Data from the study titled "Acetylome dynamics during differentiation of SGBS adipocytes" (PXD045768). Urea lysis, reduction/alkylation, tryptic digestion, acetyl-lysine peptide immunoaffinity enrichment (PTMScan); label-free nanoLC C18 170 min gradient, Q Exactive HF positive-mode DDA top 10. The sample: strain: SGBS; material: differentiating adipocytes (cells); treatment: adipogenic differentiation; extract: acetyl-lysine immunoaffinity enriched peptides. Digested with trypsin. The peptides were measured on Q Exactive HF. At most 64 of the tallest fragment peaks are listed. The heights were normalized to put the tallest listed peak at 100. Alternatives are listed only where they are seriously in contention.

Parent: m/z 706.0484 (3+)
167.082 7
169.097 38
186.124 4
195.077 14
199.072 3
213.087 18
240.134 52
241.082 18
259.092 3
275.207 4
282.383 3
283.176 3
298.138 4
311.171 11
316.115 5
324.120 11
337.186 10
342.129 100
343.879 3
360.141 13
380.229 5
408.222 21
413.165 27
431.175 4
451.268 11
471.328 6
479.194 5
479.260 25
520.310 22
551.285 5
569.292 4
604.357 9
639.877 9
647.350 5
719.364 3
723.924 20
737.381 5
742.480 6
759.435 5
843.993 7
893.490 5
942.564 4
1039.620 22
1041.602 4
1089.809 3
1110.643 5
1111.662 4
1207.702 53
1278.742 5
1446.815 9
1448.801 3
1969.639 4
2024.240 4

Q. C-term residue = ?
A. That is lysine (K).

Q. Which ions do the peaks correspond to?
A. 275.207 (y_2 +KK), 471.328 (y_4 +PV), 742.480 (y_6 +K[Acetyl]T), 942.564 (y_8 +AE), 1039.620 (y_9 +P), 520.310 (y_9++), 1110.643 (y_10 +A), 1207.702 (y_11 +P), 604.357 (y_11++), 1278.742 (y_12 +A), 639.877 (y_12++), 1446.815 (y_14 +PA), 723.924 (y_14++), 759.435 (y_15++ +A), 259.092 (b_2 +[Acetyl]-SE), 360.141 (b_3 +T), 431.175 (b_4 +A), 241.082 (b_2-H2O), 342.129 (b_3-H2O), 413.165 (b_4-H2O), 169.097 (int. AP), 240.134 (int. APA), 298.138 (int. PAE), 311.171 (int. APAA), 337.186 (int. PAAP), 408.222 (int. PAAPA), 479.260 (int. PAAPAA), 569.292 (int. PAEK[Acetyl]T)

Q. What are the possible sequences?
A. [Acetyl]-SETAPAAPAAPAPAEK[Acetyl]TPVKK
P(correct): 0.99

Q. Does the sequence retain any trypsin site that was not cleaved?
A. After K20; 1 in total.

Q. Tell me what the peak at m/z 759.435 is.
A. The peak at m/z 759.435 is the ion y_15++, which here means the last 15 residues (APAAPAPAEKTPVKK), charge 2+.

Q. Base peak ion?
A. Peak m/z 342.129 -> b_3-H2O: the first 3 residues (SET), charge 1+ after loss of water.

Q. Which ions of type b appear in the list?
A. b2, b3 and b4.